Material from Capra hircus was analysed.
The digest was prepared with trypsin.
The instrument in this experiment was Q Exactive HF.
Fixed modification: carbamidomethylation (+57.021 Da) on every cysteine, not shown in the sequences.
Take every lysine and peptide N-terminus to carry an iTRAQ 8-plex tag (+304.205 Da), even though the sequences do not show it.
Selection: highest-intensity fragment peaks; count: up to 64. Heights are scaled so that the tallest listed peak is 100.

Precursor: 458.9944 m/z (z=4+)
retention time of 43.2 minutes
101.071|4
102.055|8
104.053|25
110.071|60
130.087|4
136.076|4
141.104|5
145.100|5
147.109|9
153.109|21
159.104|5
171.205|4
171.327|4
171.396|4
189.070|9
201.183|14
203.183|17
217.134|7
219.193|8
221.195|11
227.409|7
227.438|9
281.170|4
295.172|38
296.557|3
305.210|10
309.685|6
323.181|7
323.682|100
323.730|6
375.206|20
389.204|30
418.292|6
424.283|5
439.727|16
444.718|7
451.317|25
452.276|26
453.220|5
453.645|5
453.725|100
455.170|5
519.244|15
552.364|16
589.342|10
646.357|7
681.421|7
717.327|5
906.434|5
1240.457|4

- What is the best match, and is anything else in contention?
    FHGMEMPFTK - 0.99

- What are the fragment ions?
  b5++: 453.73
b3++: 323.68
imm H: 110.07
b2++: 295.17
b4++: 389.20
b1: 452.28
y1: 451.32
imm M: 104.05
y2: 552.36
b6++: 519.24
cleaved tag: 305.21
b2: 589.34
internal GM: 189.07
imm E: 102.06
b3: 646.36
b5-H2O++: 444.72
y3-H2O: 681.42
b5: 906.43
a1: 424.28
internal HGME: 455.17

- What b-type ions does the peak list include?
  b1, b2, b3, b4, b5 and b6.